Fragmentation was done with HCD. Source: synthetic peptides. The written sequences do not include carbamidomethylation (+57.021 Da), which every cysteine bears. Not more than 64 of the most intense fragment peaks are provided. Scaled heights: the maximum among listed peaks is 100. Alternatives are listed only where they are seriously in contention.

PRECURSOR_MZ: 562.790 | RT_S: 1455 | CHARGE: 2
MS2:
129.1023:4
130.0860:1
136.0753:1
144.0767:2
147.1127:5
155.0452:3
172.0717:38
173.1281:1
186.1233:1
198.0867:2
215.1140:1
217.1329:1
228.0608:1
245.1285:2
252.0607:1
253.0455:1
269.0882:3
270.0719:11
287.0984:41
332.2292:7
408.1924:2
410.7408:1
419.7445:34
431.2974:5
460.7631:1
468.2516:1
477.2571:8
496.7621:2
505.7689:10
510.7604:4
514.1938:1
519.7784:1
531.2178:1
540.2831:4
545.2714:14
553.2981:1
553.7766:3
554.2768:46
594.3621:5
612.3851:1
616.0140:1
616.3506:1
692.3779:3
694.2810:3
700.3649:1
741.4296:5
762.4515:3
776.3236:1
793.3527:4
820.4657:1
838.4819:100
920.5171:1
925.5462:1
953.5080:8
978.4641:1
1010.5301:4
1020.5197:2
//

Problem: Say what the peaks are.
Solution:
m/z 147.1127: y1 +K
m/z 332.2292: y3 +GK
m/z 431.2974: y4 +V
m/z 594.3621: y5 +Y
m/z 741.4296: y6 +F
m/z 838.4819: y7 +P
m/z 419.7445: y7(2+)
m/z 953.5080: y8 +D
m/z 477.2571: y8(2+)
m/z 1010.5301: y9 +G
m/z 505.7689: y9(2+)
m/z 172.0717: b2 +NG
m/z 287.0984: b3 +D
m/z 531.2178: b5 +PF
m/z 694.2810: b6 +Y
m/z 793.3527: b7 +V
m/z 978.4641: b9 +GK
m/z 129.1023: y1-H2O
m/z 130.0860: y1-NH3
m/z 468.2516: y8-H2O(2+)
m/z 496.7621: y9-H2O(2+)
m/z 155.0452: b2-NH3
m/z 269.0882: b3-H2O
m/z 270.0719: b3-NH3
m/z 514.1938: b5-NH3
m/z 776.3236: b7-NH3
m/z 144.0767: a2
m/z 554.2768: precursor-NH3(2+)
m/z 186.1233: int(GK)
m/z 217.1329: int(PF-CO)
m/z 245.1285: int(PF)
m/z 408.1924: int(PFY)
m/z 692.3779: int(PFYVGK)
m/z 136.0753: immonium Y

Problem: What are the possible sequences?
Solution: NGDPFYVGKK
Probability correct: 0.99